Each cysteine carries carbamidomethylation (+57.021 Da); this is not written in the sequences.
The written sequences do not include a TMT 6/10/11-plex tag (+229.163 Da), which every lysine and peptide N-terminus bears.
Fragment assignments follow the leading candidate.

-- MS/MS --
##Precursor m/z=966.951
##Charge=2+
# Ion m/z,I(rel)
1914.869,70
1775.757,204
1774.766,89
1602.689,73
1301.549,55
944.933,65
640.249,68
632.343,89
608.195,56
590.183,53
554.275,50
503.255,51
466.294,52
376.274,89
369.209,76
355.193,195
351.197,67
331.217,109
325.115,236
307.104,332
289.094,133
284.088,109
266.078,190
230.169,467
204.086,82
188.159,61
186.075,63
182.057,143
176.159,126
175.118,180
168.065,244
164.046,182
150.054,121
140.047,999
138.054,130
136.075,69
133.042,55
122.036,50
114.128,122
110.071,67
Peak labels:
| m/z | ion |
|---|---|
| 133.042 | Imm-C(cam) |
| 175.118 | y(1) |
| 230.169 | cleaved tag |
| 331.217 | b(1) |
| 632.343 | b(4) |
| 640.249 | y(5) |
| 1301.549 | y(11) |
| 1602.689 | y(14) |
Interpretation: TTAEFTNLGECSMSR (confidence 0.90)
PTMs: only the fixed ones
Bond coverage: 4 of 14
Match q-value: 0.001
Protein match: TPPC8 first Ig-like domain-containing protein (NEMVEDRAFT_v1g90859, A7RRE9)
Position in protein: 940-954
Protein's organism: Nematostella vectensis
Precursor neutral mass: 1931.887 Da

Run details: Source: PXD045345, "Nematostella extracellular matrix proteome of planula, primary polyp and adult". The sample originates from Nematostella vectensis. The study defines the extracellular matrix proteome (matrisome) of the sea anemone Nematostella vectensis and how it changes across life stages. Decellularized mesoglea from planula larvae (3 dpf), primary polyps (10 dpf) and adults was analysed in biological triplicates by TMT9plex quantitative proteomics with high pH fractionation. Sample details: material: decellularized mesoglea (extracellular matrix). Digestion of the proteins employed trypsin. For these measurements the instrument was Q Exactive.